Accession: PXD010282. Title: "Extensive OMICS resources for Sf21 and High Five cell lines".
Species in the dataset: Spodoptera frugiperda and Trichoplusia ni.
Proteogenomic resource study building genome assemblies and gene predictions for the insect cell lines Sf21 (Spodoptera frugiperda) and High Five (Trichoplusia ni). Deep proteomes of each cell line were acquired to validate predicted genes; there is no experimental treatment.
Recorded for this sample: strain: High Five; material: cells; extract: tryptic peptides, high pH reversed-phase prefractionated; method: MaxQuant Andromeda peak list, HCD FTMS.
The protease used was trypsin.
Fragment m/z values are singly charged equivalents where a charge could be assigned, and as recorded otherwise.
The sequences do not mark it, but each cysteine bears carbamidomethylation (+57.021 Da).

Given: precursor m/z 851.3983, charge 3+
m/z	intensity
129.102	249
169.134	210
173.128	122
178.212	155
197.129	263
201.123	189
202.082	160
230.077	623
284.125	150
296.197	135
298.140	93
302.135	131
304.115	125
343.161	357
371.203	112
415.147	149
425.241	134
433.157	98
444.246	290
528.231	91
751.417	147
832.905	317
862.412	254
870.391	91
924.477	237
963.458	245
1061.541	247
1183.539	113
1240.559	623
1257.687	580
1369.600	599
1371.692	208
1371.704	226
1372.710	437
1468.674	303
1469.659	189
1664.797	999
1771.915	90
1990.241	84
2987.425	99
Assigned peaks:
  1664.797 y15
  230.077 b2
  1240.559 y11
  1369.600 y12
  343.161 b3
  832.905 y15²⁺
  1468.674 y13
  197.129 int(PV)
  862.412 y7
  129.102 y1-H2O
  963.458 y8
  169.134 int(PV-CO)
  201.123 int(SI)
  202.082 a2
  296.197 int(PVV)
  425.241 int(PVVE)
  304.115 int(TDS)
  173.128 int(SI-CO)
  1183.539 y10
  371.203 y3
  433.157 int(ETDS)
  870.391 b8-H2O
First choice: NDIETDSIPVVEGGYTYEQAHSK
Probability correct: 90%
Modifications: none | Elemental formula: C110H166N28O42 | Calculated monoisotopic mass: 2551.1714 Da | Mass error: +0.6 ppm | Intensity explained: 64% | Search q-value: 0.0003 | Taxon: Trichoplusia ni | Measured neutral mass: 2551.173 Da | Order not shown by the fragments: N1-D2, E4-I8, P9-V10, G14-Y15, Y17-A20, H21-K23